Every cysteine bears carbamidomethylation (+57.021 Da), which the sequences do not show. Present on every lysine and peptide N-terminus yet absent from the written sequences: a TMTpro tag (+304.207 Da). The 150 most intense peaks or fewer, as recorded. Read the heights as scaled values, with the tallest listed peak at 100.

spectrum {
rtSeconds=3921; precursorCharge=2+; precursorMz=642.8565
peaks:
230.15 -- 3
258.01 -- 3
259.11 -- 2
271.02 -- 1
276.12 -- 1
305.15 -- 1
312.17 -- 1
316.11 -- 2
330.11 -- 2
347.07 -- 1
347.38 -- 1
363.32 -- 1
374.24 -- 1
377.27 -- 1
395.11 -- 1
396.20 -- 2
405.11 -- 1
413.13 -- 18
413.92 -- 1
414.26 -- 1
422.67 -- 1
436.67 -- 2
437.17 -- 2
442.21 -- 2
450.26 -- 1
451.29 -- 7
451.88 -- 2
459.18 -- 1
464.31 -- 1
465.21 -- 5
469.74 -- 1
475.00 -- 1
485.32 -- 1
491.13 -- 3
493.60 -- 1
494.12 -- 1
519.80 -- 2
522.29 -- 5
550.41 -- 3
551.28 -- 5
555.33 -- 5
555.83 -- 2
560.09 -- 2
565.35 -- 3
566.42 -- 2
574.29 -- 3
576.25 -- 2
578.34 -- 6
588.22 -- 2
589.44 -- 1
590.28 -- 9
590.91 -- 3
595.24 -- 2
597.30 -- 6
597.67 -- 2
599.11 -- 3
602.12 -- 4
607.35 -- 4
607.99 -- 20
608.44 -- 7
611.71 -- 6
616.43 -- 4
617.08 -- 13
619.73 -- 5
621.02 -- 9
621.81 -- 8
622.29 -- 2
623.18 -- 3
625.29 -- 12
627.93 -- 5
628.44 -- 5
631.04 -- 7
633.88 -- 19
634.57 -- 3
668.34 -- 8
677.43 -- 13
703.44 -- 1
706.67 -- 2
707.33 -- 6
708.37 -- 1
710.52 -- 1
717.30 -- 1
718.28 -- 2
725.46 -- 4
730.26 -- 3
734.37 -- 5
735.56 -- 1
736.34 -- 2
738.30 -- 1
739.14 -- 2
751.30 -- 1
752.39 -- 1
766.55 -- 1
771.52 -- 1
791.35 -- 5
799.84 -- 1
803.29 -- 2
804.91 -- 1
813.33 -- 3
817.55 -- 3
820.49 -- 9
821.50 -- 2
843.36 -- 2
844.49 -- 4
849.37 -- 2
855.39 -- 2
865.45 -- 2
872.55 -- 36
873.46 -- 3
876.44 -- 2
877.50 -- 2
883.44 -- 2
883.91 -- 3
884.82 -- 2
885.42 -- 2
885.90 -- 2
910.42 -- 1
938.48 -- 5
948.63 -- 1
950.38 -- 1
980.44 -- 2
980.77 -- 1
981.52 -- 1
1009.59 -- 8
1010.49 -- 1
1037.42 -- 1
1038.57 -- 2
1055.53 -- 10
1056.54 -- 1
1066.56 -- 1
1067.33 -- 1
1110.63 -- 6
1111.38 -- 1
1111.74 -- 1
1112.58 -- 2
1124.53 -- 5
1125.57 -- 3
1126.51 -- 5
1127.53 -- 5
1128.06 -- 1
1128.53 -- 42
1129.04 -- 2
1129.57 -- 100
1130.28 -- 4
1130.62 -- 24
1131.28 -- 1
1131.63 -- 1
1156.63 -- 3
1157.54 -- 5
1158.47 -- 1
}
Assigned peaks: 551.28 = y(5); 608.44 = y(6); 707.33 = y(7); 820.49 = y(8); 465.21 = b(1); 578.34 = b(2); 677.43 = b(3); 734.37 = b(4); 938.48 = b(6); 1009.59 = b(7); 1110.63 = b(8); 590.28 = y(6)-H2O; 550.41 = a(2); 633.88 = precursor-H2O²⁺; 708.37 = y(7) isotope; 735.56 = b(4) isotope; 821.50 = y(8) isotope; 1010.49 = b(7) isotope
Peptide call: CLVGGFATR
Assignment confidence: 0.99
Also possible: none found
Modified residues: only the fixed ones
Share of listed intensity explained: 16%
Cleavages seen: 7 of 8
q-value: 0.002
Protein: Polyketide beta-ketoacyl synthase (KY5_6669c, A0A291QJI6)
Residues: 261-269
Observed mass: 1283.698 Da
Cleavage: one end was not made by the enzyme
Stretches of unproven order: G5-F6

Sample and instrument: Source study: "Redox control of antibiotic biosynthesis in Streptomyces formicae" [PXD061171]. The sample was obtained from Streptomyces formicae. Recorded for this sample: material: whole-cell biomass; medium: SFM agar; time: 5 days growth. The peptides result from digestion with trypsin. How were the spectra acquired? On Orbitrap Eclipse, using CID. Fragment masses are of low resolution, good to about 0.5 m/z.